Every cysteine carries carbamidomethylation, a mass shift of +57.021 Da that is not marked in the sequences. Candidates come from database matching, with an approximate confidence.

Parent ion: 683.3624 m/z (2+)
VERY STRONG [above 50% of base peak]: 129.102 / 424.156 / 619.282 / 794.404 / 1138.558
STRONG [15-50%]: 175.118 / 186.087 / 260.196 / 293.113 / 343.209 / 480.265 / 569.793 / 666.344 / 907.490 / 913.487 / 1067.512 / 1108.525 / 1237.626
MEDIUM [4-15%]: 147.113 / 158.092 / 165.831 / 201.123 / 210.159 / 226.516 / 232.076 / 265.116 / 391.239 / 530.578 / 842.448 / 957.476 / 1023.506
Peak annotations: y1 +R (175.118) | y3 +PA (343.209) | y4 +H (480.265) | y5 +W (666.344) | y7 +GA (794.404) | y8 +I (907.490) | y9 +C (1067.512) | y10 +A (1138.558) | y11 +V (1237.626) | b9 (1023.506) | y1-NH3 (158.092) | b2-H2O (210.159) | int AC (232.076)
Likeliest peptide: KVACIGAWHPAR (high)
Modifications: only the fixed ones | Molecular formula: C61H96N20O14S | Monoisotopic mass: 1364.7136 Da | Error: -2.4 ppm | Matched intensity: 48% | Cleavages seen: 9 of 11 | Observed mass: 1364.710 Da | Residues whose order the peaks leave open: G6-A7, P10-A11

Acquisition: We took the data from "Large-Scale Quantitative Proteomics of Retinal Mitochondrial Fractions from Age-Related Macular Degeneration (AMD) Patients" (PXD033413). The sample was sourced from Homo sapiens. Conditions of this sample: material: retinal pigment epithelium, organelle-enriched fraction; clinical group: no AMD (Minnesota Grading System stage 1). Peptides were produced with trypsin as the protease. Recorded on Orbitrap Fusion Lumos.